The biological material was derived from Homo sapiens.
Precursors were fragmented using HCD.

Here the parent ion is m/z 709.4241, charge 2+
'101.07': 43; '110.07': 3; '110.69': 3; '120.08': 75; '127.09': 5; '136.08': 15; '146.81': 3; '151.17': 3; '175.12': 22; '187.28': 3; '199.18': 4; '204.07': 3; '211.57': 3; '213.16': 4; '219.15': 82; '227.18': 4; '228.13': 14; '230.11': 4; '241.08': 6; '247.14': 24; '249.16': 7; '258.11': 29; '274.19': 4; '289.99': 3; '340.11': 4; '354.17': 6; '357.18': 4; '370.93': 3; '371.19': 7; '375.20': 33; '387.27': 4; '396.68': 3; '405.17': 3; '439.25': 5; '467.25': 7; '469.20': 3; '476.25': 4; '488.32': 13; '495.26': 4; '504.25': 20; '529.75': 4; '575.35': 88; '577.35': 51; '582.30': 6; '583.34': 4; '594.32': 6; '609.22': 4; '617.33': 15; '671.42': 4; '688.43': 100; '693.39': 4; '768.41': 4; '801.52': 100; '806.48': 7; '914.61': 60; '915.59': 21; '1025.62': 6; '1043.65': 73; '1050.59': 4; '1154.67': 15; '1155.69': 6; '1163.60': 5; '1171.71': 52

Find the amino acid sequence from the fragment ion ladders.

Neutral precursor mass: 1416.834 Da, from m/z 709.4241 at charge 2+.

y ions: C-terminus first, starting mass water plus a proton (19.018):
y1 175.12: +156.10 = R
y2 274.19: +99.07 = V
y3 387.27: +113.08 = L/I
y4 488.32: +101.05 = T
y5 575.35: +87.03 = S
y6 688.43: +113.08 = L/I
y7 801.52: +113.09 = L/I
y8 914.61: +113.09 = L/I
y9 1043.65: +129.04 = E
y10 1171.71: +128.06 = Q
MH+ minus the last y ion: 246.13 = a gap (could be F + V, in either order)

b fragments, read from the N-terminus, starting with one proton (1.007):
b2 247.14: +246.13 = a gap (could be F + V, in either order)
b3 375.20: +128.06 = Q
b4 504.25: +129.05 = E
b5 617.33: +113.08 = L/I

These singly charged ions give only part of the sequence: <246.13>QELLLSTLVR. Read L as L or I.

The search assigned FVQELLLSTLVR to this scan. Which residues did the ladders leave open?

- FV: calculated 246.137, observed 246.13
Its calculated mass is 1416.834 Da, and the precursor gives 1416.834.

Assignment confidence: confident
What each peak is: {"688.43": "y6", "801.52": "y7", "575.35": "y5", "219.15": "a2", "120.08": "imm(F)", "1043.65": "y9", "914.61": "y8", "1171.71": "y10", "577.35": "y10-H2O++", "101.07": "imm(Q)", "375.20": "b3", "258.11": "internal-QE", "247.14": "b2", "175.12": "y1", "504.25": "b4", "1154.67": "y10-NH3", "617.33": "b5", "228.13": "internal-VQ", "488.32": "y4", "371.19": "internal-QEL", "230.11": "internal-QE-CO", "387.27": "y3", "199.18": "internal-LL-CO", "227.18": "internal-LL", "357.18": "internal-VQE", "274.19": "y2", "213.16": "internal-LV"}